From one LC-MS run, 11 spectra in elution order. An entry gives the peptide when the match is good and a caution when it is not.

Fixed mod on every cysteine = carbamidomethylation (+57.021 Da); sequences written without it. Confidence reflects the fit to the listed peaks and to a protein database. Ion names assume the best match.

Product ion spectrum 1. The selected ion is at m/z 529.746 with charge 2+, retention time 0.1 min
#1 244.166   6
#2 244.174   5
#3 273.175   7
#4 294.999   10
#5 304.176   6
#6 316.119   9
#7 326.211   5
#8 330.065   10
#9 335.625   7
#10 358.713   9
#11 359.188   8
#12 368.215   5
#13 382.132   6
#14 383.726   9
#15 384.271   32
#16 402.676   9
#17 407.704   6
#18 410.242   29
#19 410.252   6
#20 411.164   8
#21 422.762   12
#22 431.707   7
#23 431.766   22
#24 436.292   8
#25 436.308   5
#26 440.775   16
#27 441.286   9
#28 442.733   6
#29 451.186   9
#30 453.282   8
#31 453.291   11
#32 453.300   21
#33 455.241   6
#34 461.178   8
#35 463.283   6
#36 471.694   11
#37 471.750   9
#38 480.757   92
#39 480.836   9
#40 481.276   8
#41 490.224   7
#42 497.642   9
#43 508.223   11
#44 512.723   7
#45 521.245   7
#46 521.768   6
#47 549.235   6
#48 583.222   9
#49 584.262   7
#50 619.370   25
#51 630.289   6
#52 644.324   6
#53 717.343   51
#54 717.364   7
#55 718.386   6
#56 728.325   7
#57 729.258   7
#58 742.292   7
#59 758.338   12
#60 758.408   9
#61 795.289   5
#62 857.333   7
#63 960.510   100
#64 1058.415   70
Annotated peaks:
480.757 precursor-H3PO4++
717.343 b6-H3PO4
384.271 b3
410.242 y4-H3PO4
453.291 b4-H3PO4
508.223 y4
411.164 y3
244.166 y2
407.704 b7-H3PO4++
Best candidate: RVKS[Phospho]PS[Phospho]PK
How sure: fairly high, 85%
Calculated mass: 1057.4723 Da | Taxon: Homo sapiens

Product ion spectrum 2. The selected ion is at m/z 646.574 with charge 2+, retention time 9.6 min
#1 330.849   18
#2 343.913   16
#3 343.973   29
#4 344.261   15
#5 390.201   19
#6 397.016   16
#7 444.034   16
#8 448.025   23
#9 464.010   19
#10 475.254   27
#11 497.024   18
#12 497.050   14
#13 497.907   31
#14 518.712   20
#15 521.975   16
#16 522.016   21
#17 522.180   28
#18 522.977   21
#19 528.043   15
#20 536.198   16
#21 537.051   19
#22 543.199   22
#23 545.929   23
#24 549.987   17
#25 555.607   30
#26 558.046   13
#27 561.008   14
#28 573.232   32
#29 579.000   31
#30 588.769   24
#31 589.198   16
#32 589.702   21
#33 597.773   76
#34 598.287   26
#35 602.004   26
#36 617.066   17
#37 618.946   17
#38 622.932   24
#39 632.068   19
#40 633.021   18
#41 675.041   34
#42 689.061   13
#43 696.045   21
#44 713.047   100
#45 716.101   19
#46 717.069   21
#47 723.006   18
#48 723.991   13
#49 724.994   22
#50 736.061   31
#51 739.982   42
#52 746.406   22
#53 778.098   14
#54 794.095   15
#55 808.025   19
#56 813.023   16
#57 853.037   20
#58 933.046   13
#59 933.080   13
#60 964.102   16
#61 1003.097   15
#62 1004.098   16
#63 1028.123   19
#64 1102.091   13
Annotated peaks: no ion series assigned
Best candidate: unidentified

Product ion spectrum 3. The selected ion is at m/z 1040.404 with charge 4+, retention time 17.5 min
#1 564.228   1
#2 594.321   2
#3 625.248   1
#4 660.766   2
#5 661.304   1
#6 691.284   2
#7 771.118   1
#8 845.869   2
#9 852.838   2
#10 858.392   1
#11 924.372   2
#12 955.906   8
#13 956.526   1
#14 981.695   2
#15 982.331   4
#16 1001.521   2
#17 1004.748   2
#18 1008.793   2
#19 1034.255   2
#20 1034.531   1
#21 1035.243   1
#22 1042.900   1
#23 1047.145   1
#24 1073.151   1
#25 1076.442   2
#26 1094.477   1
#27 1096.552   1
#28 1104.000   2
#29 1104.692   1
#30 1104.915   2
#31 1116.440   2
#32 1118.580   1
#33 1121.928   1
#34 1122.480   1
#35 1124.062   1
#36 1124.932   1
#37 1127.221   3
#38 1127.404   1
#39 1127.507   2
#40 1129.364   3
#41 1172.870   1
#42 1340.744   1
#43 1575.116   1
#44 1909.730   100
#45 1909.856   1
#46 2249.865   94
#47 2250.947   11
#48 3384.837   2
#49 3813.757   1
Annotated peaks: no ion series assigned
Best candidate: no confident match

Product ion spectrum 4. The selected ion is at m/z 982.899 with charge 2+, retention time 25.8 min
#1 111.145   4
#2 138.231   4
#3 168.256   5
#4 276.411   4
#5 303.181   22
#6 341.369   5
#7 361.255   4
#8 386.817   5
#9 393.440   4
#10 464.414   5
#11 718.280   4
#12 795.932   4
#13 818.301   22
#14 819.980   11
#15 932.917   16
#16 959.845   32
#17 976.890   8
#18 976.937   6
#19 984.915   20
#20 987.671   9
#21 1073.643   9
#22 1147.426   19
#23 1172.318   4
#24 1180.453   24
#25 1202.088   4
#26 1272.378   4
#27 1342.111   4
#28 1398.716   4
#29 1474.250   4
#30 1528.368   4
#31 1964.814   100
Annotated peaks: no ion series assigned
Best candidate: none found

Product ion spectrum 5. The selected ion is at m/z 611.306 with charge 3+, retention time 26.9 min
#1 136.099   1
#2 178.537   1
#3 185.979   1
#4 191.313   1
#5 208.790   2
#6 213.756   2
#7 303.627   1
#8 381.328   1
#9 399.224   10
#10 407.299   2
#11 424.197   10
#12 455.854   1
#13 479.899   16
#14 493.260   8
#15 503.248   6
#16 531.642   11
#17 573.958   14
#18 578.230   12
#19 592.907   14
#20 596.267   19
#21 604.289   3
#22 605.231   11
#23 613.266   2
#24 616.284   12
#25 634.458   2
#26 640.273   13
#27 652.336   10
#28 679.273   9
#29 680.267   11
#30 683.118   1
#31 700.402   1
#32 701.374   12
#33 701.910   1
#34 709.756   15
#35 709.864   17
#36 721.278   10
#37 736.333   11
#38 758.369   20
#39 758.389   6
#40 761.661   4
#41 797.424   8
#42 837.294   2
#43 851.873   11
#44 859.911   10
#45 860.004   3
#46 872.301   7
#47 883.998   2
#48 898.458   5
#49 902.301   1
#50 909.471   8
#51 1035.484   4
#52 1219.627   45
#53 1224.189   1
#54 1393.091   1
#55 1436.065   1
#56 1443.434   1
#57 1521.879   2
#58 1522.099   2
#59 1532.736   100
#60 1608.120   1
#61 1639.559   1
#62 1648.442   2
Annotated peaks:
1532.736 y16
1219.627 y13
758.369 y16-NH3++
859.911 y17++
797.424 y9
898.458 y10
1035.484 b9
Best candidate: IWDPTPSHTPAGAATPGR
How sure: very low, 35%

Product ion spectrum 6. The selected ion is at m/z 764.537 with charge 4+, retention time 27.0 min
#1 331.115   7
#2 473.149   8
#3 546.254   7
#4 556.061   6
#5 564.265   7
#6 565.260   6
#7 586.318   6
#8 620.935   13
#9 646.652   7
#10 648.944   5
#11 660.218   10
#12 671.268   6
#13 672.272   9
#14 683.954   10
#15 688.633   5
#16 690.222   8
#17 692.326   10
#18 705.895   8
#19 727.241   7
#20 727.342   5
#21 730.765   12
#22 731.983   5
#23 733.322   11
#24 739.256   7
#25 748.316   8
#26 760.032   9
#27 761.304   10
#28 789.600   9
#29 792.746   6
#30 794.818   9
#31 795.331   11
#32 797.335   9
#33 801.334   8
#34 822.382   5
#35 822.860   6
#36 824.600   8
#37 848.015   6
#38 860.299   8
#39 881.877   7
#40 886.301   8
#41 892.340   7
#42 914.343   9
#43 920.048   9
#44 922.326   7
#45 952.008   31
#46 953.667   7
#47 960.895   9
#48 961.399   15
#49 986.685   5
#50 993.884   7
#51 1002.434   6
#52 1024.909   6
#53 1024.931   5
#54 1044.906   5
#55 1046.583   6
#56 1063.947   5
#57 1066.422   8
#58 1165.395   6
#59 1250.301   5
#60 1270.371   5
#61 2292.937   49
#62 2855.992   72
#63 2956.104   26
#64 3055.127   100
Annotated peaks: no ion series assigned
Best candidate: unknown

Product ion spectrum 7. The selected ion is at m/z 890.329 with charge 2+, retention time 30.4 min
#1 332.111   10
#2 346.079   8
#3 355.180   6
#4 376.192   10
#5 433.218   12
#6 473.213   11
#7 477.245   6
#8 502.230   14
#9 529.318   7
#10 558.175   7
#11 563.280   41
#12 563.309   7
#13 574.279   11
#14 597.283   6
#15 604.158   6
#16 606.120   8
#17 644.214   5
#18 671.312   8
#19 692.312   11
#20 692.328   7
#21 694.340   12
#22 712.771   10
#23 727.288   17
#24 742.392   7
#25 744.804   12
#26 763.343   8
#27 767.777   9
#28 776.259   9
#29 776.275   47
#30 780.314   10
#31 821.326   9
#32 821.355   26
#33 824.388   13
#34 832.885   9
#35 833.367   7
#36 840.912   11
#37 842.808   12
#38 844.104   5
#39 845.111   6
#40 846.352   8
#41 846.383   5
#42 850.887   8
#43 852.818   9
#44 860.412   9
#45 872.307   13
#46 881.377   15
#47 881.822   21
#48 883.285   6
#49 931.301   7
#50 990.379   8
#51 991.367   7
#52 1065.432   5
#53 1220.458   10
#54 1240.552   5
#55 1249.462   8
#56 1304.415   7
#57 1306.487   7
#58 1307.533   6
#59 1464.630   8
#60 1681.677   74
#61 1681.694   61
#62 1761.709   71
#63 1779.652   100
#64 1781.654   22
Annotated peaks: no ion series assigned
Best candidate: none found

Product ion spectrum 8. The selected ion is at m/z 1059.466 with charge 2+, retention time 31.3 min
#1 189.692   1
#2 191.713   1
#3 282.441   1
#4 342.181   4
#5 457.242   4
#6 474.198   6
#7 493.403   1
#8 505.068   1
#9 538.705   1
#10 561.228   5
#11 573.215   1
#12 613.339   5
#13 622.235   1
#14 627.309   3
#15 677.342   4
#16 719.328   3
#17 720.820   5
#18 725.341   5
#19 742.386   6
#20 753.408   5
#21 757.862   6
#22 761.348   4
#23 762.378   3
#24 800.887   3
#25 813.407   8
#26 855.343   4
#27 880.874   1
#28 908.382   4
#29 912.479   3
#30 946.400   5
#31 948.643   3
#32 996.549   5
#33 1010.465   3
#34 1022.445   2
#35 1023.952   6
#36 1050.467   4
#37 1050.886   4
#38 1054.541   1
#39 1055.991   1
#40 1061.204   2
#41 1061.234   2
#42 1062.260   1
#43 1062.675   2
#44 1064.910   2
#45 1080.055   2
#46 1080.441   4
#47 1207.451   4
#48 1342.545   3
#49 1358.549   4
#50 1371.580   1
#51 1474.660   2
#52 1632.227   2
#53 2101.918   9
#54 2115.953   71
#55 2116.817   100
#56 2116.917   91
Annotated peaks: no ion series assigned
Best candidate: none found

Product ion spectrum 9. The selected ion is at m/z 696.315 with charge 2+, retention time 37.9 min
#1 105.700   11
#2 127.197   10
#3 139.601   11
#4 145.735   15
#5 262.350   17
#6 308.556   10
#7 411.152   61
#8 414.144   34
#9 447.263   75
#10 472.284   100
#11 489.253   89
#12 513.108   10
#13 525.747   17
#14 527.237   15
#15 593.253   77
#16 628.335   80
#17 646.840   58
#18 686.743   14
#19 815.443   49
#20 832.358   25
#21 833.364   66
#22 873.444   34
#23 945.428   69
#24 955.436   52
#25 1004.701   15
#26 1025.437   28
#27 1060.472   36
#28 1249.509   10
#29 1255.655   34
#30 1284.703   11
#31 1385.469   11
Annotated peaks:
945.428 y7
1060.472 y8
873.444 b8
832.358 y6
Best candidate: M[Oxidation]ALDIEIATY[Phospho]R
How sure: low, 45%

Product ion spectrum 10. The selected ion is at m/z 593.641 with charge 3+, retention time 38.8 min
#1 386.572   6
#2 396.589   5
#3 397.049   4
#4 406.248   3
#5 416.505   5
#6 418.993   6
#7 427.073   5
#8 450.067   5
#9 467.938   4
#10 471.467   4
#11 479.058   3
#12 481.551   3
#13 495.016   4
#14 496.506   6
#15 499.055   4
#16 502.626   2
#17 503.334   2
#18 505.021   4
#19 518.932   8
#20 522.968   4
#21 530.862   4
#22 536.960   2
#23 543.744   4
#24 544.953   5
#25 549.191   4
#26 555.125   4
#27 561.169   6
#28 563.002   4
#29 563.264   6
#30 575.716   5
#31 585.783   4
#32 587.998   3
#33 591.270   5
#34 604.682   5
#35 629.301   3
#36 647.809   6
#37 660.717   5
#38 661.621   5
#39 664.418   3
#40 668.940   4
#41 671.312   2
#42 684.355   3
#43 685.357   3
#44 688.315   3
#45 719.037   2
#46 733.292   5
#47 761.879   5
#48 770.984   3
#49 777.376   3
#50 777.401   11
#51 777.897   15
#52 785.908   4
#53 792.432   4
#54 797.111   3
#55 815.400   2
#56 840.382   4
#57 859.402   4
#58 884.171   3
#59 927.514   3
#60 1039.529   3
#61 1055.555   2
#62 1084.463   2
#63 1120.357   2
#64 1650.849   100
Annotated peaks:
1650.849 y15
777.897 y14++ isotope
777.401 y14++
685.357 y12++
664.418 y6
406.248 y7++
1055.555 y9
Best candidate: GAPPSSNIEDFHGLLPK
How sure: low, 60%

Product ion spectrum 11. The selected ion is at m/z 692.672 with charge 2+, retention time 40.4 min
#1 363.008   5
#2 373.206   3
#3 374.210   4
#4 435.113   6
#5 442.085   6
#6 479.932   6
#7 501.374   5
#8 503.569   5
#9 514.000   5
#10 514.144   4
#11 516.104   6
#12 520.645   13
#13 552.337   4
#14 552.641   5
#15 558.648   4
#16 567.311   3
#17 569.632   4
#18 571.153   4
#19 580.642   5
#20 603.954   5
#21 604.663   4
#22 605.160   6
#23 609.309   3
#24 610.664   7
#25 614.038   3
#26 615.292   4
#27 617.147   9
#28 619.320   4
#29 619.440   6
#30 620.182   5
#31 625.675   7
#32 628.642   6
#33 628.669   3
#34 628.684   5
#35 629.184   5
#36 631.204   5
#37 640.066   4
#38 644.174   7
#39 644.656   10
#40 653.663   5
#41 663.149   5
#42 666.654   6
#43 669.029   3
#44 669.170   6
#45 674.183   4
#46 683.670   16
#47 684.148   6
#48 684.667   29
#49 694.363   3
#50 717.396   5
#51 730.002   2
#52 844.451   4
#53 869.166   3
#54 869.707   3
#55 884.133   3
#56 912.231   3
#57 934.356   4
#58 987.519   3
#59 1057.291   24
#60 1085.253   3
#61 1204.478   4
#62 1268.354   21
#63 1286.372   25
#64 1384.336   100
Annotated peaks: no ion series assigned
Best candidate: no peptide assigned

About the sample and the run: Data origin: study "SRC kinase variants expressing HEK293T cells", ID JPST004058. Sample: Homo sapiens. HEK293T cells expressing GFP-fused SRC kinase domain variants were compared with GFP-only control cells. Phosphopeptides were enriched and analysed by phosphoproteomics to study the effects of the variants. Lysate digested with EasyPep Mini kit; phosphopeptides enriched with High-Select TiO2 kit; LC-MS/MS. Conditions of this sample: strain: HEK293T; material: cell lysate; extract: TiO2 phosphopeptide enrichment. Proteins were subjected to digestion with trypsin.